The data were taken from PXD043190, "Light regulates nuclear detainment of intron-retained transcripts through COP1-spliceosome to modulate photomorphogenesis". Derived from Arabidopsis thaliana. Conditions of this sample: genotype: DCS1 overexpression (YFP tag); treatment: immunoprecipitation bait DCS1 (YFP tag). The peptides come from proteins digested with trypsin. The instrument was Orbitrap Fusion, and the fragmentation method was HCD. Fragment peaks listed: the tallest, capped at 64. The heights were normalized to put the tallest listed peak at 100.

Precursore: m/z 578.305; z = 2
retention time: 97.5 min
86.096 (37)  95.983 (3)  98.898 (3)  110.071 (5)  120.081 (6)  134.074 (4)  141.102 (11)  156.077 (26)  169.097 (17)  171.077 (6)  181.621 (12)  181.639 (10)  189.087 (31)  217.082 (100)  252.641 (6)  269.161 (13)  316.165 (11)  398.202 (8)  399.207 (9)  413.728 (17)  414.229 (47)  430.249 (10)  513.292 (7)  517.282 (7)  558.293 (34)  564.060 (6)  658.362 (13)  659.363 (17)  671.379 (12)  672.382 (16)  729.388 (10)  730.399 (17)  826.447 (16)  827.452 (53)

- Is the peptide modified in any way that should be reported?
  The answer is no.

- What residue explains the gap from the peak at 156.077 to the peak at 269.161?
  Peak-to-peak difference 113.084; matches leucine or isoleucine (L/I), residue mass 113.084.

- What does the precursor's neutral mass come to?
  First m/z − 1.00728, then × 2: 1154.595 Da.

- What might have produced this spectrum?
  1. SEIPAFLEIH (high, 99%)

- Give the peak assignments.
  86.096 Imm-L/I, 110.071 Imm-H, 120.081 Imm-F, 141.102 internal PA-CO, 156.077 y1, 169.097 internal PA, 189.087 a2, 217.082 b2, 269.161 y2, 316.165 internal PAF, 398.202 y3, 413.728 y7²⁺, 558.293 internal PAFLE, 658.362 y5, 671.379 internal PAFLEI, 729.388 y6, 826.447 y7

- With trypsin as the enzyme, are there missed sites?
  None were missed.

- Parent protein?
  Obg-like ATPase 1 (YchF1, Q9SA73), residues 84 to 93.